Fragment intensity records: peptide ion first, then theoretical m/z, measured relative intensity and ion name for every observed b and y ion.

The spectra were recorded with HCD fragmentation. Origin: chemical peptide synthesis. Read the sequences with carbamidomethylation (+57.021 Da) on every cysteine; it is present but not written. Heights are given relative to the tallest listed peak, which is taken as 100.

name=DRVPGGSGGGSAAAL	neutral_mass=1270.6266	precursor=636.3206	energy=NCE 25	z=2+
m/z|Intensity (%)|ion
132.102|9|y1
203.139|29|y2
272.135|3|b2
274.176|7|y3
345.213|2|y4
371.204|22|b3
420.702|3|b10++
464.218|10|b11++
499.736|40|b12++
525.278|2|b5
535.255|100|b13++
570.773|72|b14++
582.299|2|b6
603.310|2|y8
669.331|3|b7
726.353|3|b8
783.374|3|b9
840.396|4|b10
901.437|13|y12
927.428|7|b11
998.465|18|b12
1000.506|2|y13
1069.502|31|b13
1140.539|8|b14
$$$$

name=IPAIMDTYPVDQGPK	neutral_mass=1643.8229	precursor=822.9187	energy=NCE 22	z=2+
m/z|Intensity (%)|ion
147.113|1|y1
211.144|12|b2
244.166|3|y2
282.181|31|b3
301.187|3|y3
395.265|29|b4
429.246|19|y4
526.306|15|b5
544.273|3|y5
641.333|18|b6
740.394|53|y7
742.380|10|b7
766.377|100|y14++
903.457|21|y8
905.444|21|b8
1004.505|21|y9
1119.532|39|y10
1216.592|11|b11
1250.572|59|y11
1363.656|15|y12
1434.693|16|y13
$$$$

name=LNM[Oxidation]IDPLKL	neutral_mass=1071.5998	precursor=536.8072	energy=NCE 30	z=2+
m/z|Intensity (%)|ion
132.102|100|y1
228.134|55|b2
260.197|91|y2
373.281|8|y3
375.170|37|b3
423.244|16|y7++
470.334|97|y4
480.265|19|y8++
585.361|43|y5
603.281|28|b5
698.445|36|y6
700.333|12|b6
813.417|31|b7
845.480|56|y7
959.523|41|y8
$$$$

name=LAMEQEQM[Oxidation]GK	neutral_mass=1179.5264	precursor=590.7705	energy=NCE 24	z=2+
m/z|Intensity (%)|ion
147.113|2|y1
185.128|39|b2
204.134|9|y2
316.169|12|b3
351.170|9|y3
368.668|2|y6++
433.190|4|y7++
445.212|13|b4
479.228|13|y4
498.710|100|y8++
534.228|17|y9++
573.270|7|b5
608.271|25|y5
702.313|5|b6
736.329|38|y6
830.371|3|b7
865.372|46|y7
977.407|5|b8
996.412|48|y8
1067.450|15|y9
$$$$

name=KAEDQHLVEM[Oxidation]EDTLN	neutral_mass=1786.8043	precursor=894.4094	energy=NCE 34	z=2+
m/z|Intensity (%)|ion
133.061|40|y1
200.139|9|b2
246.145|36|y2
329.182|12|b3
347.193|5|y3
411.709|15|b7++
444.209|46|b4
461.243|22|b8++
525.764|49|b9++
572.267|17|b5
599.282|39|b10++
663.803|24|b11++
709.326|67|b6
721.317|69|b12++
771.841|25|b13++
822.410|100|b7
921.479|90|b8
1050.521|39|b9
1197.557|7|b10
$$$$

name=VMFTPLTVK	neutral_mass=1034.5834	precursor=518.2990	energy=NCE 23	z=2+
m/z|Intensity (%)|ion
231.116|37|b2
347.229|1|y3
378.185|4|b3
403.245|3|y7++
468.765|6|y8++
479.232|2|b4
557.366|16|y5
658.413|18|y6
805.482|100|y7
936.522|12|y8
$$$$

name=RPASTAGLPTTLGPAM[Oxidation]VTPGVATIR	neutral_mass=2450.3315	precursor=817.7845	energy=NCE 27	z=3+
m/z|Intensity (%)|ion
175.119|3|y1
288.203|3|y2
357.219|9|y7++
377.714|3|b8++
389.251|5|y3
407.743|6|y8++
426.240|8|b9++
460.288|10|y4
476.764|3|b10++
513.278|2|b5
527.288|10|b11++
530.795|5|y10++
559.356|2|y5
566.313|3|y11++
583.830|4|b12++
584.315|4|b6
612.341|16|b13++
614.840|99|y12++
616.378|6|y6
641.337|6|b7
643.350|62|y13++
660.867|5|b14++
696.386|19|b15++
699.892|14|y14++
713.430|100|y7
750.416|3|y15++
754.421|92|b8
769.903|13|b16++
814.478|81|y8
819.438|7|b17++
849.466|16|y17++
869.961|9|b18++
913.547|42|y9
934.519|4|y19++
952.521|11|b10
1053.569|23|b11
1060.582|22|y10
1131.619|10|y11
1166.653|64|b12
1223.674|78|b13
1228.672|36|y12
1285.693|40|y13
1391.764|5|b15
1398.777|3|y14
1538.800|2|b16
1738.916|1|b18
$$$$

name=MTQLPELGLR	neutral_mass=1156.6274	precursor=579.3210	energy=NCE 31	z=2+
m/z|Intensity (%)|ion
175.119|3|y1
233.095|6|b2
342.706|9|y6++
345.224|3|y3
361.154|15|b3
458.309|6|y4
474.238|4|b4
587.351|3|y5
684.404|100|y6
797.488|23|y7
925.547|15|y8
1026.594|5|y9
$$$$

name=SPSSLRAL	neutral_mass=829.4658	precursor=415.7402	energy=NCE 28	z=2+
m/z|Intensity (%)|ion
132.102|2|y1
185.092|34|b2
272.124|4|b3
323.698|1|y6++
350.193|2|b7++
359.240|5|y3
372.224|92|y7++
472.324|13|y4
559.356|34|y5
646.388|100|y6
743.441|6|y7
$$$$